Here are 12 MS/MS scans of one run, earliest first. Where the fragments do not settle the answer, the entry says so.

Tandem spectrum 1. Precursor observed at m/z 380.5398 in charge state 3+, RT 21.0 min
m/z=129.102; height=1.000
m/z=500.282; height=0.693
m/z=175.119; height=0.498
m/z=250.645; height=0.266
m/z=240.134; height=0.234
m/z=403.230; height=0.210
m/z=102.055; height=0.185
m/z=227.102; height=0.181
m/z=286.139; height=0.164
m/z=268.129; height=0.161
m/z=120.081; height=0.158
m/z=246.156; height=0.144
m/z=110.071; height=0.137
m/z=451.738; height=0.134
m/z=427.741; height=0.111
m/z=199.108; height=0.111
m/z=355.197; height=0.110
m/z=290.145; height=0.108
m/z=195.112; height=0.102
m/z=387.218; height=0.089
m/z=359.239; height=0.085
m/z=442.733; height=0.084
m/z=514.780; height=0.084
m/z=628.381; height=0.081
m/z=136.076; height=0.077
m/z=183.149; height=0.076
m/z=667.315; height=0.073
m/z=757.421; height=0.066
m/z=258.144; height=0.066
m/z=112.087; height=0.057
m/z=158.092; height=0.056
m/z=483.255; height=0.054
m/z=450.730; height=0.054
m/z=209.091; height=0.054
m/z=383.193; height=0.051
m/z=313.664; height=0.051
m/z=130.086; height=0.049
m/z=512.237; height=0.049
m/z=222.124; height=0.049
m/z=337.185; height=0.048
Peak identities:
129.102 a1
500.282 y4
175.119 y1
250.645 y4++
403.230 y3
102.055 imm(E)
227.102 internal EP
286.139 b2
268.129 b2-H2O
427.741 y7++
199.108 internal EP-CO
355.197 a3
290.145 y2
628.381 y5
757.421 y6
258.144 a2
112.087 imm(R-NH3)
158.092 y1-NH3
483.255 b8++
209.091 internal EP-H2O
383.193 b3
512.237 b4
Candidates:
  (fo)-KEPEKPIDR (0.35)
Neutral mass: 1138.598 Da

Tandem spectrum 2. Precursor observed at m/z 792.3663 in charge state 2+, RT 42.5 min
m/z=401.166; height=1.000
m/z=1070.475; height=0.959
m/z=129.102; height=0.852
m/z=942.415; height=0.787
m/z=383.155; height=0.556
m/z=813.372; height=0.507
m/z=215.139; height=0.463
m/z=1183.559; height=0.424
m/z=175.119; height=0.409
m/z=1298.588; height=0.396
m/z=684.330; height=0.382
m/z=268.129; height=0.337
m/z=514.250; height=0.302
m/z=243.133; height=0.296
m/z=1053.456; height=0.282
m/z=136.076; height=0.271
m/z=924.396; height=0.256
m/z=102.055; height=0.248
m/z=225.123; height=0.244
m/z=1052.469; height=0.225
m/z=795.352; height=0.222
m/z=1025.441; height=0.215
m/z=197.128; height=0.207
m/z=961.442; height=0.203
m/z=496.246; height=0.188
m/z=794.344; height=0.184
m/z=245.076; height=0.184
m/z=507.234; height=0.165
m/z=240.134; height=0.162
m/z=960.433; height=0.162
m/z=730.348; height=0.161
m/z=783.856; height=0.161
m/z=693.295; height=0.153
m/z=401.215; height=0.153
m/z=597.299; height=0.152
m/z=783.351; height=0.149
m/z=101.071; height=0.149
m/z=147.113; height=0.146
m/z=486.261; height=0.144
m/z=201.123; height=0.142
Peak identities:
401.166 b3
1070.475 y9
942.415 y8
383.155 b3-H2O
813.372 y7
1183.559 y10
175.119 y1
1298.588 y11
684.330 y6
268.129 b2-H2O
514.250 b4
1053.456 y9-NH3
102.055 imm(E)
1052.469 y9-H2O
783.856 precursor-NH3++
597.299 y5
783.351 precursor-H2O++
101.071 imm(Q)
Candidates:
  (fo)-EKDIQEESTFSSR (0.85)
Neutral mass: 1582.718 Da
Residues whose order the peaks leave open: E1-K2, T9-S12

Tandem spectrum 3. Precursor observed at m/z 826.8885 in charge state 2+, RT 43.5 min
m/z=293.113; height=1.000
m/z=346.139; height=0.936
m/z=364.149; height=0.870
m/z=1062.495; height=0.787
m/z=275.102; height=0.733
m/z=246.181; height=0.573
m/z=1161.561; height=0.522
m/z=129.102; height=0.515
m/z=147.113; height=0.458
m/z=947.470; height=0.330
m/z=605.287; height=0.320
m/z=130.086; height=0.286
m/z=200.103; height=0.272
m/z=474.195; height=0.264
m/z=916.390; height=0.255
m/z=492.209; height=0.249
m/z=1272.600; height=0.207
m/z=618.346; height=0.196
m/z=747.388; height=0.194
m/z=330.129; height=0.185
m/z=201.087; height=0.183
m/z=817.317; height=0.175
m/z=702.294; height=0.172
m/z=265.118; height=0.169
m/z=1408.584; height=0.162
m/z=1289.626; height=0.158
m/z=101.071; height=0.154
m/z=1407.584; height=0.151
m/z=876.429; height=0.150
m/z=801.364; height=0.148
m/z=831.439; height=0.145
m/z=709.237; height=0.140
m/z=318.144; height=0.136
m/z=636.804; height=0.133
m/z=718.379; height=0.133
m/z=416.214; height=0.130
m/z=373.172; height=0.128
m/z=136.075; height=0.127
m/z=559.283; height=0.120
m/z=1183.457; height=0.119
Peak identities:
293.113 b2
346.139 b3-H2O
364.149 b3
1062.495 y9
275.102 b2-H2O
246.181 y2
1161.561 y10
129.102 y1-H2O
147.113 y1
947.470 y8
130.086 y1-NH3
200.103 internal AQ
474.195 b4-H2O
492.209 b4
1272.600 y11-NH3
618.346 y5
747.388 y6
330.129 internal AEE
201.087 internal AE
265.118 a2
1408.584 b12 iso1
1289.626 y11
101.071 imm(Q)
1407.584 b12
876.429 y7
636.804 y11-NH3++
373.172 internal KED
136.075 imm(Y)
Candidates:
  (fo)-YTAQVDAEEKEDVK (0.90)
Neutral mass: 1651.762 Da
Residues whose order the peaks leave open: Y1-T2, K10-D12

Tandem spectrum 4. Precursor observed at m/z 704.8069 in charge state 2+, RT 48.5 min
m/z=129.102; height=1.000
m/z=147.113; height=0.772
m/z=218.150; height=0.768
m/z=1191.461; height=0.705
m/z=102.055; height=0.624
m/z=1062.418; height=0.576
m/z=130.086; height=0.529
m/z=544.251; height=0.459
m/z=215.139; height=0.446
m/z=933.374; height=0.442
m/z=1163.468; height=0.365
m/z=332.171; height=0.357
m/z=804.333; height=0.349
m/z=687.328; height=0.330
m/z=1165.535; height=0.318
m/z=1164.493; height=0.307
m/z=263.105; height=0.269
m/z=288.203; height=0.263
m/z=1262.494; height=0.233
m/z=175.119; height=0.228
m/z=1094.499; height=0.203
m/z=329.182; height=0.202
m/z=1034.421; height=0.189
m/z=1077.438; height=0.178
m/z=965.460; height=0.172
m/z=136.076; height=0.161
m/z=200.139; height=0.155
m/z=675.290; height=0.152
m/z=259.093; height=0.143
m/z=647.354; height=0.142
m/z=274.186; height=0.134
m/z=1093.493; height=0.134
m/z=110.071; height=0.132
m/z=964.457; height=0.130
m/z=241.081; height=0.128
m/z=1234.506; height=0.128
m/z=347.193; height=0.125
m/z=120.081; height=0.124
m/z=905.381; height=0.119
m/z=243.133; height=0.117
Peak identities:
129.102 y1-H2O
147.113 y1
218.150 y2
1191.461 b9
102.055 imm(E)
1062.418 b8
130.086 y1-NH3
544.251 b4
933.374 b7
1163.468 a9
332.171 b2
804.333 b6
1262.494 b10
329.182 y3-H2O
1034.421 a8
1077.438 y9
200.139 y2-H2O
675.290 b5
259.093 internal EE
241.081 internal EE-H2O
1234.506 a10
347.193 y3
120.081 imm(F)
905.381 a7
Candidates:
  (fo)-FRPDMEEEEAK (0.80)
Neutral mass: 1407.599 Da

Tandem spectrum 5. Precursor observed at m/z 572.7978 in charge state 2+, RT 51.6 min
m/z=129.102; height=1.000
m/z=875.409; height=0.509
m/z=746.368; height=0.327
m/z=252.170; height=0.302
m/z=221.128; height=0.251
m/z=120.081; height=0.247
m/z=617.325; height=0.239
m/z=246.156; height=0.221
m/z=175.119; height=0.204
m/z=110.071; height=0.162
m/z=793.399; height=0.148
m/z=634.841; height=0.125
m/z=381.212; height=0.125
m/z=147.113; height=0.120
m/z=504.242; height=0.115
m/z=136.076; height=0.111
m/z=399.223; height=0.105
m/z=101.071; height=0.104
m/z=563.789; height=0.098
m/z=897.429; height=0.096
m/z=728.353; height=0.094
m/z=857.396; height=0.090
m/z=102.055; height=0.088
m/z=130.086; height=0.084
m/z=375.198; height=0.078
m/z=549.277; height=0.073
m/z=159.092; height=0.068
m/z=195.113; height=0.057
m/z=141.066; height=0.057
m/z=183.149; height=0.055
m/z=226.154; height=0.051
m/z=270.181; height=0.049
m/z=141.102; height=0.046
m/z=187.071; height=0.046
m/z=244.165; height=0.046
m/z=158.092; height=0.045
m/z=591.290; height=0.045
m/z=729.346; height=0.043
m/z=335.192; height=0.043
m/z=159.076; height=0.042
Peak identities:
875.409 y7
746.368 y6
252.170 b2-H2O
617.325 y5
246.156 y2
175.119 y1
381.212 b3-H2O
504.242 y4
399.223 b3
563.789 precursor-H2O++
728.353 y6-H2O
857.396 y7-H2O
102.055 imm(E)
375.198 y3
270.181 b2
158.092 y1-NH3
729.346 y6-NH3
Candidates:
  (fo)-LKEELEEAR (0.90)
Neutral mass: 1143.581 Da
Residues whose order the peaks leave open: L1-K2

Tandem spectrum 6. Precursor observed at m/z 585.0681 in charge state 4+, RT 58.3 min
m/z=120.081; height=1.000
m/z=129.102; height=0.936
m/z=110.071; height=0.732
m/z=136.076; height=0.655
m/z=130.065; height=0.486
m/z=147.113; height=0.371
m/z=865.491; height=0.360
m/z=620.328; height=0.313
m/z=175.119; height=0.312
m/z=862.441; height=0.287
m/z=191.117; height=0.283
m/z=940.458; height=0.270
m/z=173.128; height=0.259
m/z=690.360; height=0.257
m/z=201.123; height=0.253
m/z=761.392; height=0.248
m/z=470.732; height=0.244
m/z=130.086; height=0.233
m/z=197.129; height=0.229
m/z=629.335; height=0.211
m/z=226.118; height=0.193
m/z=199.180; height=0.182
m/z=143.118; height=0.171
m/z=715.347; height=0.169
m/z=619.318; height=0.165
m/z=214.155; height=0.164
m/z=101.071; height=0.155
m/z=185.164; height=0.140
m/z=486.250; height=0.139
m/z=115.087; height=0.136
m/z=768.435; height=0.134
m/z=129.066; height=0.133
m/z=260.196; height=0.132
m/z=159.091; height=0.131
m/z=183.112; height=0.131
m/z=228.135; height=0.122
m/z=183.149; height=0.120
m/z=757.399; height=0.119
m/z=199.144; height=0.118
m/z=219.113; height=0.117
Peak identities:
120.081 imm(F)
129.102 y1-H2O
110.071 imm(H)
136.076 imm(Y)
147.113 y1
862.441 y8
173.128 internal LS-CO
690.360 y6
201.123 internal LS
761.392 y7
130.086 y1-NH3
629.335 b11-H2O++
619.318 y5
214.155 a2
101.071 a1
183.112 internal LS-H2O
199.144 internal VV
Candidates:
  QITNTRPLSYTVVTAASFHTK with an M+2 precursor (0.85)
Neutral mass: 2336.243 Da (M+2 peak)
Residues whose order the peaks leave open: Q1-V13, S17-T20

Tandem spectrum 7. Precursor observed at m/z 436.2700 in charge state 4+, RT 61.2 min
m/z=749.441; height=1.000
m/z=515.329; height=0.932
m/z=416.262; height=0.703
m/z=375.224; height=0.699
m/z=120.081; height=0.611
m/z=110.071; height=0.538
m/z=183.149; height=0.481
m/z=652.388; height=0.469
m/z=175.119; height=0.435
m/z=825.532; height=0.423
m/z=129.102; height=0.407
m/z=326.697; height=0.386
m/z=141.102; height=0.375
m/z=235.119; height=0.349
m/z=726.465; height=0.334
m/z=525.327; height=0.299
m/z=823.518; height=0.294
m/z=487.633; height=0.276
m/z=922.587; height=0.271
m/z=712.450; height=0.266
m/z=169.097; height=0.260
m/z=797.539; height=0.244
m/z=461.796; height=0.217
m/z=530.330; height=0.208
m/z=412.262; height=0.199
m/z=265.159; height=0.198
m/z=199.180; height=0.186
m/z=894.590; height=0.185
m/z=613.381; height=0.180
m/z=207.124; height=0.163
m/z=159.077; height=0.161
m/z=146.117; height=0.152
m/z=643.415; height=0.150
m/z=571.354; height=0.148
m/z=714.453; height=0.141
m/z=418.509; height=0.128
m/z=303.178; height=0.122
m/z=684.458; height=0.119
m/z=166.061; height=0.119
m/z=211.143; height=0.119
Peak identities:
749.441 y6
515.329 y4
416.262 y3
375.224 y6++
120.081 imm(F)
110.071 imm(H)
183.149 internal PI-CO
652.388 y5
175.119 y1
326.697 y5++
141.102 a2
235.119 internal PH
525.327 y13+++
487.633 y12+++
169.097 b2
207.124 internal PH-CO
418.509 y14++++
303.178 y2
211.143 internal PI
Candidates:
  APILR(me2)PAFVPHVLQR (0.80)
Neutral mass: 1741.051 Da

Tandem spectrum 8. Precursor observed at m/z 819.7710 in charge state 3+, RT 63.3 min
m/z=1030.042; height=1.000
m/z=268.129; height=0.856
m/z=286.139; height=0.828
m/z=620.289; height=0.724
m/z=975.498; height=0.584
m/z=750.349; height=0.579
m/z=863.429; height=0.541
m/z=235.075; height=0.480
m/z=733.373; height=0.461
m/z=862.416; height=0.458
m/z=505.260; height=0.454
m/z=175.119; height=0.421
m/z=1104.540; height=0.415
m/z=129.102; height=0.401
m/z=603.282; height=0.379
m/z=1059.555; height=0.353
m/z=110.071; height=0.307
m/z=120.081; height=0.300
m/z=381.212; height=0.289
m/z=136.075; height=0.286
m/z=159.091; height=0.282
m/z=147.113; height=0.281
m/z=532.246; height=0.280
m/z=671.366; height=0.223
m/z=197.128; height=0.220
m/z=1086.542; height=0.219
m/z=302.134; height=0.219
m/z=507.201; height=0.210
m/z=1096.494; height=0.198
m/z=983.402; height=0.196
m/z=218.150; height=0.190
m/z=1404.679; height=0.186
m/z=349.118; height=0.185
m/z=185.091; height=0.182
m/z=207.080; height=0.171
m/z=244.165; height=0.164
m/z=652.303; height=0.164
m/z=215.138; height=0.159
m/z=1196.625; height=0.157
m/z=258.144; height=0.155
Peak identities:
1030.042 y19++
268.129 b3-H2O
286.139 b3
750.349 y7
863.429 y8
175.119 y1
603.282 y6
1059.555 y10
120.081 imm(F)
381.212 b4-H2O
136.075 imm(Y)
532.246 y5
197.128 internal PV
185.091 b2
215.138 internal TI
258.144 a3
Candidates:
  (fo)-GVTIPYRPKPSSSPVIFAGGQDR (0.40)
Neutral mass: 2456.291 Da

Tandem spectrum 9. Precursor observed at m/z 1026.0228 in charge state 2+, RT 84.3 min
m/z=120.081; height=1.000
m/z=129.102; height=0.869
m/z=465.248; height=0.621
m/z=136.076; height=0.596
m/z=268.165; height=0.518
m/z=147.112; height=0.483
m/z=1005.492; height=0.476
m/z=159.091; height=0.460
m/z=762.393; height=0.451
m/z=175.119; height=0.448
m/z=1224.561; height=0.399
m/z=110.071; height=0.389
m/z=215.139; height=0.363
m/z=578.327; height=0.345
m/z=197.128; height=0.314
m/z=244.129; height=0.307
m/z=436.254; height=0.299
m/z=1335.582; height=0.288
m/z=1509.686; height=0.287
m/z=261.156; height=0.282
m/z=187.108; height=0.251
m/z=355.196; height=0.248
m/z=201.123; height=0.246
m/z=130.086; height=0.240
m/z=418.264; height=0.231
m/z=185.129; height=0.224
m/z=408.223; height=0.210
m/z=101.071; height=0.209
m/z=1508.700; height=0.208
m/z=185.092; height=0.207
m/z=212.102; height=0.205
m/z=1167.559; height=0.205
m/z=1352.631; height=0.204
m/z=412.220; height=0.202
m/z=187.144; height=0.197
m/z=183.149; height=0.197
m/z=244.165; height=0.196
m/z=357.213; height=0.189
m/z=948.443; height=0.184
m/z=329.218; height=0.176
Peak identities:
120.081 imm(F)
129.102 y1-H2O
465.248 y4
268.165 b3-H2O
147.112 y1
159.091 imm(W)
1224.561 y11
215.139 b2
578.327 y5
197.128 b2-H2O
244.129 y2-NH3
261.156 y2
187.108 internal SV
130.086 y1-NH3
408.223 y3
101.071 imm(Q)
1508.700 y14
1167.559 y10
1352.631 y12
187.144 a2
357.213 b4
329.218 a4
Candidates:
  LTAASVGVQGSGWGW(ox)LGFNK (0.40)
  LTAASVGVQGSGW(ox)GWLGFNK (0.35)
Neutral mass: 2050.031 Da

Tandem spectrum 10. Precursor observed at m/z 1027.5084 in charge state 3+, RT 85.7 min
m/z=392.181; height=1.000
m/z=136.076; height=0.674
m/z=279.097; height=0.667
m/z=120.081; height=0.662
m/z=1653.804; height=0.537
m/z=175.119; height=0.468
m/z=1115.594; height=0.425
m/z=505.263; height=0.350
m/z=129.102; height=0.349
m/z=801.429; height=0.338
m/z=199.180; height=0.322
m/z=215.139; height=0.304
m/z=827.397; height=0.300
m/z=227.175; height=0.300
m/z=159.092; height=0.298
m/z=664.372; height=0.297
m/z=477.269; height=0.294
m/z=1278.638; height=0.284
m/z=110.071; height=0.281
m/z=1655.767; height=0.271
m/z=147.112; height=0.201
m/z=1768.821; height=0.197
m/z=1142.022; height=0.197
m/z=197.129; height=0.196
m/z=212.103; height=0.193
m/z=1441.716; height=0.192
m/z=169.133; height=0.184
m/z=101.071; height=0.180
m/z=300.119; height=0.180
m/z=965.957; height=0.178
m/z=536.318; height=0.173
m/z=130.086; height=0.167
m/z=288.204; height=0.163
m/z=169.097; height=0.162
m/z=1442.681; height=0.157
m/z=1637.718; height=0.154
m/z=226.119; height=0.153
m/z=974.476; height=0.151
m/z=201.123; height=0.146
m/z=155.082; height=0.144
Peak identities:
392.181 b3
136.076 imm(Y)
279.097 b2
120.081 imm(F)
1653.804 y13
175.119 y1
1115.594 y9
505.263 b4
801.429 y6
199.180 internal LI-CO
215.139 internal LT
827.397 y13++
227.175 internal LI
664.372 y5
477.269 a4
1278.638 y10
110.071 imm(H)
197.129 internal LT-H2O
212.103 internal NP
1441.716 y11
101.071 imm(Q)
965.957 y15++
536.318 y4
288.204 y2
Candidates:
  YDLILTSETIYNPDYYSNLHQTFLR with an M+1 precursor (0.95)
Neutral mass: 3079.503 Da (M+1 peak)
Residues whose order the peaks leave open: Y1-D2, L5-I10, Y11-N12, P13-D14, S17-L19, T22-F23

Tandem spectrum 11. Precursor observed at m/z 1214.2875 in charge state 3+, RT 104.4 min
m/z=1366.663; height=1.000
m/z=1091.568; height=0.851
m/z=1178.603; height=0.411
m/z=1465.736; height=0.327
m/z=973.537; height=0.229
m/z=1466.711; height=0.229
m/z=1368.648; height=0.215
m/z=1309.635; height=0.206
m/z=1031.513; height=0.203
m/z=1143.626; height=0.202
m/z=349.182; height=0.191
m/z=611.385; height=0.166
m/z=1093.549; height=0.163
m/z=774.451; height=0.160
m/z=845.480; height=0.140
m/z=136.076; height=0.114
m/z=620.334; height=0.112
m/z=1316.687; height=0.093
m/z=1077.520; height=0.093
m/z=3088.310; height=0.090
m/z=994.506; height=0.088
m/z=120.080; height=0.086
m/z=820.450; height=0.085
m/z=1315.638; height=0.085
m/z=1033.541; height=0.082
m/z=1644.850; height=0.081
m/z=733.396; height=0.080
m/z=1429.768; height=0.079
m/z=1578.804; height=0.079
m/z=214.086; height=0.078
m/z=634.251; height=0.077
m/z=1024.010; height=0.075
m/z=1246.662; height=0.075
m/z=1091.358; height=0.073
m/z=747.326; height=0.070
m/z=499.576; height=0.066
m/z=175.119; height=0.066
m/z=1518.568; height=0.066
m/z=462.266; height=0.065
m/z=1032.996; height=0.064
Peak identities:
1366.663 y14
1091.568 y11
1178.603 y12
1465.736 y15
973.537 b8
1309.635 y13
1031.513 b19++
349.182 y3
611.385 b5
774.451 b6
845.480 b7
136.076 imm(Y)
620.334 y6
994.506 y10
820.450 y8
1644.850 b15
1578.804 y16
175.119 y1
462.266 y4
Candidates:
  LRDLLYAQGLGDITDMTNALVGMSPSSSLSALSSR with an M+1 precursor (0.99)
Neutral mass: 3639.841 Da (M+1 peak)
Residues whose order the peaks leave open: L1-L5, G9-D15, M16-A19, S28-L29, S30-A31

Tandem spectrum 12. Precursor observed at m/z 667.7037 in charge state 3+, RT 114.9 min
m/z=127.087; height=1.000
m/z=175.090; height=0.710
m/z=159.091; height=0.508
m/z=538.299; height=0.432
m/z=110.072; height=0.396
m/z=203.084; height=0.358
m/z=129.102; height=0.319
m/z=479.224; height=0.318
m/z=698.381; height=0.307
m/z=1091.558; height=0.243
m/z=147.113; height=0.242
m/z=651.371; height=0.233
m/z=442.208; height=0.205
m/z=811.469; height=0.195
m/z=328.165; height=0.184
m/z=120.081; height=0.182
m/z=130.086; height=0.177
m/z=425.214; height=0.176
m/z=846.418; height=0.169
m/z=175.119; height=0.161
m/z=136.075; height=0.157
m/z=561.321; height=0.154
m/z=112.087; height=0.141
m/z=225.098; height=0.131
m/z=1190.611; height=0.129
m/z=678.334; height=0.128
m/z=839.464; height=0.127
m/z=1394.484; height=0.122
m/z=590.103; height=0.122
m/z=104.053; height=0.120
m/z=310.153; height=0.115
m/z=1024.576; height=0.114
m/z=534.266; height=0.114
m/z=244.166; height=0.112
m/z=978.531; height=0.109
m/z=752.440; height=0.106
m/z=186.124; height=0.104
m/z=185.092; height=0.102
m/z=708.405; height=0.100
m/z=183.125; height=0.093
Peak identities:
159.091 imm(W)
110.072 imm(H)
129.102 y1-H2O
698.381 y6
1091.558 b9
147.113 y1
442.208 b3
811.469 y7
328.165 b2
130.086 y1-NH3
846.418 b7-H2O
561.321 y5
678.334 b5
310.153 b2-H2O
1024.576 y9
Candidates:
  (fo)-IWNVHSVLNVLHSLVDK (0.85)
Neutral mass: 2000.089 Da
Residues whose order the peaks leave open: I1-W2, V4-H5, S6-L8, S13-D16

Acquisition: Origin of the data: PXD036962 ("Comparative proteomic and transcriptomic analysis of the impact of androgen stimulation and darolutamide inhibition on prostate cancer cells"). The sample was sourced from Homo sapiens. Recorded for this sample: strain: VCaP; material: prostate cancer cell line. Digestion of the proteins employed trypsin. Mass spectrometer Q Exactive Plus, fragmentation HCD.